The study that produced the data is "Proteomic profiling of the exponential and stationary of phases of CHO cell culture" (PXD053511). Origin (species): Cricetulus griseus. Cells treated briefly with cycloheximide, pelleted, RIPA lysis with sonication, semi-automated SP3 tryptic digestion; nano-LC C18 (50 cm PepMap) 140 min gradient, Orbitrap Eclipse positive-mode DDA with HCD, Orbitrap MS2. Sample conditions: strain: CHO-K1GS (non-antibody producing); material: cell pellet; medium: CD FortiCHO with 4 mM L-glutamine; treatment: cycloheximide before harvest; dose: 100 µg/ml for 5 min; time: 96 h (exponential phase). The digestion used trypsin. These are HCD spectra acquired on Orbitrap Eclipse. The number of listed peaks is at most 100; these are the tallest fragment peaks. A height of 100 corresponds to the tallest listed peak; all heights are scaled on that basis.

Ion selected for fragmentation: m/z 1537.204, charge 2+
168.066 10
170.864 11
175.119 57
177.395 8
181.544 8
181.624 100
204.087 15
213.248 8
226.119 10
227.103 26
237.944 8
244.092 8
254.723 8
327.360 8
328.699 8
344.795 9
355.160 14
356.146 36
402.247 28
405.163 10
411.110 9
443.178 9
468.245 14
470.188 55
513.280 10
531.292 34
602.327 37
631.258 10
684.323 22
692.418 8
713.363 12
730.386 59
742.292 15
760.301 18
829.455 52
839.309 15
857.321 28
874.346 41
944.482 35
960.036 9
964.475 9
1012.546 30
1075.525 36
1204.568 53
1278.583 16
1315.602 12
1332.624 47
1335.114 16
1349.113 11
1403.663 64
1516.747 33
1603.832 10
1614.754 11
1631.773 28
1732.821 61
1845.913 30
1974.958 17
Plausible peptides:
1) STTDPEENPQELTDLAQEMDVQAENLR, probability 99%
Modifications: none
Matched intensity: 77%
Neutral mass: 3072.393 Da
Stretches of unproven order: S1-D4, P5-E6, P9-Q10, N25-L26
Peak labels:
y1 175.119
int. PQ 226.119
int. PE 227.103
int. EN 244.092
int. PQE 355.160
int. PEE 356.146
y3 402.247
b4 405.163
int. TDPE 443.178
int. PQEL 468.245
int. PEEN 470.188
y4-H2O 513.280
y4 531.292
y5 602.327
b6 631.258
int. PQELTD 684.323
y6-NH3 713.363
y6 730.386
b7-H2O 742.292
b7 760.301
y7 829.455
b8-NH3 857.321
b8 874.346
y8 944.482
y9 1075.525
y10 1204.568
y11-NH3 1315.602
y11 1332.624
y23++ 1335.114
y12 1403.663
y13 1516.747
y14-NH3 1614.754
y14 1631.773
y15 1732.821
y16 1845.913
y17 1974.958